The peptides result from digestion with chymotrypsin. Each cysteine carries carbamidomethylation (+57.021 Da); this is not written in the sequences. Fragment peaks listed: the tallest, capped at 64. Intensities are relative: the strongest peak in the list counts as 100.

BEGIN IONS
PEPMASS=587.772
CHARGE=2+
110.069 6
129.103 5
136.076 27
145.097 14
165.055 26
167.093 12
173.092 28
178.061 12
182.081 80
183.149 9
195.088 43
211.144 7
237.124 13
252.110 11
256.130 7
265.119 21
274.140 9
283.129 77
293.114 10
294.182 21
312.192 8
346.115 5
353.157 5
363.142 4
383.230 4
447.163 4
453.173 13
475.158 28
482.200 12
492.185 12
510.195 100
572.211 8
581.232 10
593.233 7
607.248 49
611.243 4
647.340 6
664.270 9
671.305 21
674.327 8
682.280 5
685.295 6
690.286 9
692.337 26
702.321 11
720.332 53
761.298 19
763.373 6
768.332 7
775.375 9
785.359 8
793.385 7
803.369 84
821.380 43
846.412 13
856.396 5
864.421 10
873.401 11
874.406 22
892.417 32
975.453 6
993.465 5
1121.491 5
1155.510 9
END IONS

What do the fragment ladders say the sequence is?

Precursor at m/z 587.772 and 2+, hence neutral mass 1173.529 Da.

b series, read from the N-terminus, beginning at a proton (1.007):
b2 195.088: +194.081 = tentatively G + H, order unknown
b3 252.110: +57.022 = G
b5 510.195: +258.085 = a mass that would fit E + E
b6 607.248: +97.053 = P
b7 720.332: +113.084 = L/I
b8 821.380: +101.048 = T
b9 892.417: +71.037 = A
b10 993.465: +101.048 = T
(MH+ - H2O) less the final b ion: 163.06 = Y

Together the steps give {194.081}G{258.085}PLTATY, with each open stretch written as its mass. I and L are not distinguished.

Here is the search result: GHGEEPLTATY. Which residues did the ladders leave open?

Gap 194.081 -> GH (194.080)
Gap 258.085 -> EE (258.085)
The peptide's calculated mass is 1173.530 Da.

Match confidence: confident, 99%
Peaks accounted for:
136.076  imm Y
145.097  int. TA-CO
167.093  a2
173.092  int. TA
182.081  y1
183.149  int. PL-CO
195.088  b2
211.144  int. PL
252.110  b3
256.130  int. TAT-H2O
265.119  y2-H2O
274.140  int. TAT
283.129  y2
294.182  int. PLT-H2O
312.192  int. PLT
363.142  b4-H2O
383.230  int. PLTA
453.173  int. HGEE
482.200  a5
492.185  b5-H2O
510.195  b5
607.248  b6
647.340  y6-H2O
692.337  a7
702.321  b7-H2O
720.332  b7
793.385  a8
803.369  b8-H2O
821.380  b8
864.421  a9
874.406  b9-H2O
892.417  b9
975.453  b10-H2O
993.465  b10